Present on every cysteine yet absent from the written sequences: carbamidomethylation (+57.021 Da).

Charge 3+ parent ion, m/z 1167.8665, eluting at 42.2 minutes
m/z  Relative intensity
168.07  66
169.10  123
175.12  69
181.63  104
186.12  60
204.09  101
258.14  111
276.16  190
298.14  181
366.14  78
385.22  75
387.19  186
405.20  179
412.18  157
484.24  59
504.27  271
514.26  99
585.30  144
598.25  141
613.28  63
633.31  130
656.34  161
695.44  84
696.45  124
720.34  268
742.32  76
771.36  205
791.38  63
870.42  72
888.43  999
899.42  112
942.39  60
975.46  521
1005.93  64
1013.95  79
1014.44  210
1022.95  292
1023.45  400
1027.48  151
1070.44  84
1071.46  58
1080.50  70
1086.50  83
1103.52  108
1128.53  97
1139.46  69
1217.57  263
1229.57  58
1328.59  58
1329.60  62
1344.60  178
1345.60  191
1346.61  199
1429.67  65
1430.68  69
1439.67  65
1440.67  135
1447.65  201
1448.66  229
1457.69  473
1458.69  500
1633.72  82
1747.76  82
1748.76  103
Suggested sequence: GKQAEAADQQTTDLPAENGETENQSPASEVEEK
Confidence in the match: high
Not ruled out: nothing close
Modified residues: none
Theoretical neutral mass: 3500.5663 Da
Error: +3.2 ppm
Bonds covered: 26 of 32
Order not fixed by the main ion series: G1-K2, Q3-A4, P15-E17, G19-E20, E32-K33
Matched peaks:
169.10 b2-NH3
186.12 b2
258.14 y2-H2O
276.16 y2
298.14 PAE internal
385.22 b4
387.19 y3-H2O
405.20 y3
412.18 PAEN internal
484.24 PASEV internal
504.27 y4
514.26 b5
585.30 b6
598.25 PAENGE internal
613.28 PASEVE internal
633.31 y5
656.34 b7
720.34 y6
771.36 b8
791.38 y7
870.42 y8-H2O
888.43 y8
899.42 b9
975.46 y9
1013.95 y19-H2O++
1014.44 y19-NH3++
1022.95 y19++
1023.45 y19++ 13C
1027.48 b10
1086.50 y10-NH3
1103.52 y10
1128.53 b11
1217.57 y11
1229.57 b12
1328.59 y12-H2O
1329.60 y12-H2O 13C
1344.60 b13
1345.60 b13 13C
1346.61 y12
1439.67 b14-H2O
1440.67 b14-NH3
1447.65 y13
1448.66 y13 13C
1457.69 b14
1458.69 b14 13C
1633.72 y15
1747.76 y16
1748.76 y16 13C

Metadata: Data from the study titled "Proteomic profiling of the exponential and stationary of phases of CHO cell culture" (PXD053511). The origin of the sample is Cricetulus griseus. Sample conditions: strain: CHO-K1GS (non-antibody producing); material: cell pellet; medium: CD FortiCHO with 4 mM L-glutamine; treatment: cycloheximide before harvest; dose: 100 µg/ml for 5 min; time: 96 h (exponential phase). The peptides result from digestion with trypsin. The mass spectrometer used was Orbitrap Eclipse, with HCD as the fragmentation method.